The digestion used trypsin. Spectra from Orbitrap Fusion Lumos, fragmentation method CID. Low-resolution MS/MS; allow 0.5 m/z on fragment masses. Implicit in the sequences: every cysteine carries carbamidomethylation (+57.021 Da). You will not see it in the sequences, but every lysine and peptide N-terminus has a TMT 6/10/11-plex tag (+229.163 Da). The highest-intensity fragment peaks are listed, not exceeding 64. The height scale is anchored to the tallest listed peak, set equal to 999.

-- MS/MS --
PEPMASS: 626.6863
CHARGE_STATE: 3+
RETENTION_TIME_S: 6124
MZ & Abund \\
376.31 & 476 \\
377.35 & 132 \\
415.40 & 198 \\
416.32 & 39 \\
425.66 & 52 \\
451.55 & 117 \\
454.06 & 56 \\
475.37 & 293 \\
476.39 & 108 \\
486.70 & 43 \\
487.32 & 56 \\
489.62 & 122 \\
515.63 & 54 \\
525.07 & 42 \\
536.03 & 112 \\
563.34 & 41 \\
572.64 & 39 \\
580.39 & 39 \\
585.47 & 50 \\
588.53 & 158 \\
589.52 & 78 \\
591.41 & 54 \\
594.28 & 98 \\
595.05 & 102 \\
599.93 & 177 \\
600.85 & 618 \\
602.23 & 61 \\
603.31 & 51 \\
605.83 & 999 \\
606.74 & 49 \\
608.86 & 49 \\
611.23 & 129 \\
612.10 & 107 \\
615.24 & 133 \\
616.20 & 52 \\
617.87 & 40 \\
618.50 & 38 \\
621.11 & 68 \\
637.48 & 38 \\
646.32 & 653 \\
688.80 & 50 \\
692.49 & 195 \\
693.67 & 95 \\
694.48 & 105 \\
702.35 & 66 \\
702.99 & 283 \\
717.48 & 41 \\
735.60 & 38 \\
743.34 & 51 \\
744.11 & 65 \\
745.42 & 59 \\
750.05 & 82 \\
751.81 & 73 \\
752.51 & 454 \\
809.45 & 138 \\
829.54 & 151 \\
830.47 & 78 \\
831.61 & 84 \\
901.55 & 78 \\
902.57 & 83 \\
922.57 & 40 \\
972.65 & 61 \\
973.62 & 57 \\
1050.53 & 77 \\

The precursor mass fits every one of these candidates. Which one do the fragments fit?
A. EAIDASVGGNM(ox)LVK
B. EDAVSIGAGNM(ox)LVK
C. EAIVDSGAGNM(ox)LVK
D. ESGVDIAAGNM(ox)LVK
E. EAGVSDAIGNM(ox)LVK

ESGVDIAAGNM(ox)LVK (D).

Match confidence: high
Peak labels: y1 376.31, y1 isotope 377.35, b7^2+ 451.55, y2 475.37, y2 isotope 476.39, y7^2+ 489.62, y8^2+ 525.07, y3 588.53, y3 isotope 589.52, b4 602.23, y4 735.60, y5-H2O 831.61, b7 901.55, b8 972.65